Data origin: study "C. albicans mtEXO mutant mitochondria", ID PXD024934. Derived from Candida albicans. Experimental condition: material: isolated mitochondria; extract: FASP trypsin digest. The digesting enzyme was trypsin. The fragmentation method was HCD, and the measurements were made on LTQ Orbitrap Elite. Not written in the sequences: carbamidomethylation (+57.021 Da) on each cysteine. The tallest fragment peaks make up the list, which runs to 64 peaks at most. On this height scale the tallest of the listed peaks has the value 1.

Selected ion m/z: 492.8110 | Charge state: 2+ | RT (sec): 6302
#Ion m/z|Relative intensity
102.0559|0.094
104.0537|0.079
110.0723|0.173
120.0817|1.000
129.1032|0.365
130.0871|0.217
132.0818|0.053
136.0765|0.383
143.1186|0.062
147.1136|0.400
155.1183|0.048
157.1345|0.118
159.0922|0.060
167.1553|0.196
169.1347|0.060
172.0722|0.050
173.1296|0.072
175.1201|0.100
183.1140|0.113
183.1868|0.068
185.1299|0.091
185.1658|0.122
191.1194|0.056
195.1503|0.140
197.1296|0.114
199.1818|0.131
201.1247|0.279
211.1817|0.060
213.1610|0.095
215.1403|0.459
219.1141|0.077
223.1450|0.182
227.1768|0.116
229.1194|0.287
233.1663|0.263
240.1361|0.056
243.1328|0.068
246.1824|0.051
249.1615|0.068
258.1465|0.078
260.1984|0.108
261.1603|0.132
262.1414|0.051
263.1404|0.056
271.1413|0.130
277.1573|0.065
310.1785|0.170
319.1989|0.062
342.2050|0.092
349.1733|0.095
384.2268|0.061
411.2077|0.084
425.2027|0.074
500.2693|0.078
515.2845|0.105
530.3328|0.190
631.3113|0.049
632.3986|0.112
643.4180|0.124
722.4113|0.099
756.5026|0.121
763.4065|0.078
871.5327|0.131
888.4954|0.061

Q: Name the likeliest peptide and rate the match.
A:
* IDLIGNVLK (firm)

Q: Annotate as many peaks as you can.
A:
129.1032	y1-H2O
130.0871	y1-NH3
147.1136	y1
201.1247	a2
229.1194	b2
260.1984	y2
271.1413	internal GNV
342.2050	b3
384.2268	internal IGNV
530.3328	y5
643.4180	y6
756.5026	y7
871.5327	y8

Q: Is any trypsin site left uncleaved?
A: There are none.

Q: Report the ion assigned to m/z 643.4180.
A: Ion y6 is the peak at m/z 643.4180: the last 6 residues (IGNVLK), charge 1+.